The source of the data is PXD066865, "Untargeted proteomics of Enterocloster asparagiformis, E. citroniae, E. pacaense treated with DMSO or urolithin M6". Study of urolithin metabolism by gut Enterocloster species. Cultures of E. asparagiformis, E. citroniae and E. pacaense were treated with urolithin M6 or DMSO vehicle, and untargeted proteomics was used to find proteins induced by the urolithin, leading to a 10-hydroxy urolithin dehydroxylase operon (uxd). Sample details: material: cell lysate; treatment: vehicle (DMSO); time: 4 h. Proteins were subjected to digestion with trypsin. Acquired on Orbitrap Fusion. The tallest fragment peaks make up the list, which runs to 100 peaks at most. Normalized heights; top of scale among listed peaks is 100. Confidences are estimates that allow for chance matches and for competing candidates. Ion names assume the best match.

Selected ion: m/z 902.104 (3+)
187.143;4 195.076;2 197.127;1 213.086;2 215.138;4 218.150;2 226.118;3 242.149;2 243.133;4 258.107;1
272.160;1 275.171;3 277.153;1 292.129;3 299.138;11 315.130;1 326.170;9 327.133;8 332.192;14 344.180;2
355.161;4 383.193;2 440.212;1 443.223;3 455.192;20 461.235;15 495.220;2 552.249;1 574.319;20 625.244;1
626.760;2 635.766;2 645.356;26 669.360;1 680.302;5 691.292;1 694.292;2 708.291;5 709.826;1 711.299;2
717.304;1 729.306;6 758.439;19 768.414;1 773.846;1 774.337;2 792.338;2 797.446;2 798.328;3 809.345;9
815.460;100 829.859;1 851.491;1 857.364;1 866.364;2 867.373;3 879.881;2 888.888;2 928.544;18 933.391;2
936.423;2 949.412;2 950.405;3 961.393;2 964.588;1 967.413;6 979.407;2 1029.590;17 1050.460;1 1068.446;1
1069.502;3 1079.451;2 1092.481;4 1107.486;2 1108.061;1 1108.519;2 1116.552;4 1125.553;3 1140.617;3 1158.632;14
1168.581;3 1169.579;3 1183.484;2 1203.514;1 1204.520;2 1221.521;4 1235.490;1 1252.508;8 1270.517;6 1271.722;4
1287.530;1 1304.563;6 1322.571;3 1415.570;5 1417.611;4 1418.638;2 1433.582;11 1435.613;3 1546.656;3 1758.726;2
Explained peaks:
m/z 815.460: y9
m/z 645.356: y7
m/z 455.192: b3
m/z 574.319: y6
m/z 758.439: y8
m/z 928.544: y10
m/z 1029.590: y11
m/z 461.235: y5
m/z 1158.632: y12
m/z 332.192: y4
m/z 1433.582: b12
m/z 299.138: a2
m/z 326.170: internal LET-H2O
m/z 809.345: b6
m/z 327.133: b2
m/z 1252.508: b11-H2O
m/z 967.413: b8
m/z 1270.517: b11
m/z 1415.570: b12-H2O
m/z 680.302: b5
m/z 243.133: internal LE
m/z 355.161: internal PQE
m/z 1116.552: y22-H2O^2+
m/z 215.138: internal TI
m/z 1271.722: y13
m/z 187.143: internal TI-CO
m/z 292.129: internal YQ
m/z 226.118: internal QP
m/z 275.171: y3
m/z 1140.617: y12-H2O
m/z 1546.656: b13
m/z 1125.553: y22^2+
m/z 443.223: y5-H2O
m/z 866.364: b7
m/z 1183.484: b10
m/z 344.180: internal LET
m/z 242.149: internal GLA
m/z 797.446: y9-H2O
m/z 218.150: y2
m/z 1050.460: b9-H2O
m/z 272.160: internal TIG
m/z 197.127: internal TI-H2O
m/z 315.130: internal QEG
m/z 552.249: b4
m/z 258.107: internal QE
m/z 277.153: internal YL
Sequence: YYQPQEGTTDSYLETIGLAIEGGAK
Reliability: very strong, 99%
Mods: none | Elemental formula: C120H182N28O43 | Explained intensity: 77% | Cleavages seen: 21 of 24 | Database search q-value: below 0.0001 | Neutral mass: 2703.290 Da